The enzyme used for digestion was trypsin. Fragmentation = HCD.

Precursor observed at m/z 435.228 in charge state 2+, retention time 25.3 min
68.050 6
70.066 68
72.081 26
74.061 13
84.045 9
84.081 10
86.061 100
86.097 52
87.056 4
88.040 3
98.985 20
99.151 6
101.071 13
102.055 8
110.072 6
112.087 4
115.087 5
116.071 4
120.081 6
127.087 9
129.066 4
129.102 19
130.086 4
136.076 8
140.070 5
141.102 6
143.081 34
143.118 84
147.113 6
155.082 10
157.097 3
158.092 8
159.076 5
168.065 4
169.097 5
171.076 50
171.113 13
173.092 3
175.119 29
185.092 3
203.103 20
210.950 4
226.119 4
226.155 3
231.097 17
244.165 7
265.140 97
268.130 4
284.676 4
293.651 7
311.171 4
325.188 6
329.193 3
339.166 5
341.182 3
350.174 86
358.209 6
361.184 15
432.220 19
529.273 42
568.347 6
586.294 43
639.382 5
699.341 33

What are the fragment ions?
175.12: y1 +R | 361.18: y3 +AD | 432.22: y4 +A | 529.27: y5 +P | 265.14: y5²⁺ | 586.29: y6 +G | 293.65: y6²⁺ | 341.18: b4 | 158.09: y1-NH3 | 169.10: b2-H2O | 226.12: GPA internal | 70.07: imm. P | 72.08: imm. V | 88.04: imm. D | 112.09: imm. R-NH3

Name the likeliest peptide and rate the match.
SVPGPAADR
Posterior probability: 0.99